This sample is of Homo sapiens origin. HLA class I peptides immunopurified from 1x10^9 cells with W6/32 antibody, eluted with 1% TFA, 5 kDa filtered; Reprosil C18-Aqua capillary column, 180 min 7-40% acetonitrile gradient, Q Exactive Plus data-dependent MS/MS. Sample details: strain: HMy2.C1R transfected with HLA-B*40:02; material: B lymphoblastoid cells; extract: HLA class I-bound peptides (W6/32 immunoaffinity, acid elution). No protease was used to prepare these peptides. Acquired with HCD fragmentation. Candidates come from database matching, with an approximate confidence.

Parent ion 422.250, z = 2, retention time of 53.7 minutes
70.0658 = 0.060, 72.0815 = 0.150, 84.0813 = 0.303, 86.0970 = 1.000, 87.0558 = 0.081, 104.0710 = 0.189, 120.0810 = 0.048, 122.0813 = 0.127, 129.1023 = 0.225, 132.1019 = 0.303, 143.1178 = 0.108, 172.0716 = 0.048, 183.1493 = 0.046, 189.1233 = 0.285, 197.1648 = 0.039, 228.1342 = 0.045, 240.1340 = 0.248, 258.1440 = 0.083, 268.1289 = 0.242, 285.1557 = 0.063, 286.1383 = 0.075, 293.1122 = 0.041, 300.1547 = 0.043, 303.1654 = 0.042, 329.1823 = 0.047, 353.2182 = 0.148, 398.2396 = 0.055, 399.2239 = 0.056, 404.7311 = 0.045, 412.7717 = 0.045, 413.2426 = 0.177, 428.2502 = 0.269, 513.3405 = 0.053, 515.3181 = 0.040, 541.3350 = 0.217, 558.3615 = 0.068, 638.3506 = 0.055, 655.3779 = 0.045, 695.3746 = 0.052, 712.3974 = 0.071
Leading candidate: KEAVLNGL (confidence 99%)
Bond coverage: 6 of 7
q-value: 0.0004
From protein: ATP synthase F(0) complex subunit g, mitochondrial (ATP5MG, O75964)
Position in protein: 71-78
Measured neutral mass: 842.485 Da
Assigned peaks: {"86.0970": "imm. L/I", "132.1019": "y1", "84.0813": "imm. K-NH3", "189.1233": "y2", "428.2502": "b4", "240.1340": "b2-H2O", "541.3350": "b5", "413.2426": "precursor-H2O^2", "72.0815": "imm. V", "258.1440": "b2", "87.0558": "imm. N", "286.1383": "y3-NH3", "712.3974": "b7", "285.1557": "y3-H2O", "399.2239": "y4-NH3", "398.2396": "y4-H2O", "638.3506": "b6-NH3", "513.3405": "a5", "695.3746": "b7-NH3", "172.0716": "int NG", "329.1823": "b3", "228.1342": "int LN", "655.3779": "b6", "300.1547": "int EAV", "303.1654": "y3", "515.3181": "y5"}